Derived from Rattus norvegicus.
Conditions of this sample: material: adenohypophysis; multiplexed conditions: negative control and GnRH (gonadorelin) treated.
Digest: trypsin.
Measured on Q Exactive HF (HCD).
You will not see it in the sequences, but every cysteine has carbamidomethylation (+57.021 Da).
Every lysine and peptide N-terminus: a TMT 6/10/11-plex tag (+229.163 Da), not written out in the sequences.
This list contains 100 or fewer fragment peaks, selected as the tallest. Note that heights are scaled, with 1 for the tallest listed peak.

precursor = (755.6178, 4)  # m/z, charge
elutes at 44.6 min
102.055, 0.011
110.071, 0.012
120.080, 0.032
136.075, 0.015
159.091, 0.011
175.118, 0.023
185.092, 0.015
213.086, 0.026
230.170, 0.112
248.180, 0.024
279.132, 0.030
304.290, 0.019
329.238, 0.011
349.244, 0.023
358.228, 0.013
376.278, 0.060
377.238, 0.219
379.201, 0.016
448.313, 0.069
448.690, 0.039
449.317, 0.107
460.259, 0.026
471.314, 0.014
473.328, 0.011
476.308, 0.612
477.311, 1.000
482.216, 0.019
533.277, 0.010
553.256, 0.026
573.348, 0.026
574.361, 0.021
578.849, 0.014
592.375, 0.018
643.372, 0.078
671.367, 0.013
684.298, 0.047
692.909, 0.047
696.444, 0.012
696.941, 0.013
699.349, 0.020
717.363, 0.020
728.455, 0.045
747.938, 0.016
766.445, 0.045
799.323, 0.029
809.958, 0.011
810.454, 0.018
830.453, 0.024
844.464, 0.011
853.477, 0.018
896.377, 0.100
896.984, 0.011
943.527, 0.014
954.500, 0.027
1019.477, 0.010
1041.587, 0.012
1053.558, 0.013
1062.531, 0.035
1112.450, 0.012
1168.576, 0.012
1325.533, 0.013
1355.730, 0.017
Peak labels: y1 175.118; y3 482.216; y4 553.256; y5 684.298; y6 799.323; y7 896.377; y7(2+) 448.690; y9 1112.450; b2 460.259; b3 573.348; b6(2+) 578.849; b7(2+) 643.372; b8(2+) 692.909; b9(2+) 766.445; b10(2+) 809.958; b11(2+) 853.477; b12(2+) 896.984; b13(2+) 954.500; b15(2+) 1062.531; b17(2+) 1168.576; b11-H2O(2+) 844.464; imm. E 102.055; imm. F 120.080; tag ion 230.170; b10(2+) M+1 810.454
Best match: TELPEKEVFSSSDTDPDMAFCR, 99%
Mods: only the fixed ones
Precursor error: +2.1 ppm
Bond coverage: 16 of 21
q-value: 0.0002
Source protein: Multifunctional procollagen lysine hydroxylase and glycosyltransferase LH3 (Plod3, Q5U367)
Neutral mass: 3018.442 Da
Order not shown by the fragments: T1-E2, P4-K6, T14-D15, F20-C21